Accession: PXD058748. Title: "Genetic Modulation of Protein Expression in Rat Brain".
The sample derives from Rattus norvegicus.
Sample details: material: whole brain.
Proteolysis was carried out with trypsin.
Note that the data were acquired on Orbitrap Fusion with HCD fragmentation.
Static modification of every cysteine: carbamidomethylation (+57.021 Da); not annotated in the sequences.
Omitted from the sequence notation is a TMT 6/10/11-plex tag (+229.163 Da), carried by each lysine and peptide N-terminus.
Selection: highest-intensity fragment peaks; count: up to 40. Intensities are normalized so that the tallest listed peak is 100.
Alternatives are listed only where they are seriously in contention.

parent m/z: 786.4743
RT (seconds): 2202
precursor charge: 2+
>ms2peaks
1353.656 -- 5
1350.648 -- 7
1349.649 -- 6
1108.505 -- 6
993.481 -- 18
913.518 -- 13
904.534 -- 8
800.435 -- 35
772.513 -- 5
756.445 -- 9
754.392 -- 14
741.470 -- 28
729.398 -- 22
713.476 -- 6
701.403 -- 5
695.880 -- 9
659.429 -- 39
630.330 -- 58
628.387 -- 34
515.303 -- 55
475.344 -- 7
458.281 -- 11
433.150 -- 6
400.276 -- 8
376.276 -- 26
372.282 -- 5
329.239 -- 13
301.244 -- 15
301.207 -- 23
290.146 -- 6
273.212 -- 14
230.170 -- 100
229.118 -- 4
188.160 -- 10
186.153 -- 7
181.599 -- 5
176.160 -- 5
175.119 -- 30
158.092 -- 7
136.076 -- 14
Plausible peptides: {"VEGDVALPSVK": 0.99}
Modifications: only the fixed ones
Formula: C65[13C]8H124N14[15N]2O21
Monoisotopic mass: 1570.9336 Da
Error: +0.3 ppm
Matched intensity: 58%
Backbone bonds with an ion: 9 of 10
Neutral mass: 1570.934 Da
Interpreted peaks:
m/z 230.17: whole tag
m/z 630.33: b4
m/z 515.30: b3
m/z 659.43: y4
m/z 800.44: b6
m/z 376.28: y1
m/z 729.40: b5
m/z 301.24: a1
m/z 329.24: b1
m/z 913.52: b7
m/z 458.28: b2
m/z 475.34: y2
m/z 772.51: y5
m/z 701.40: a5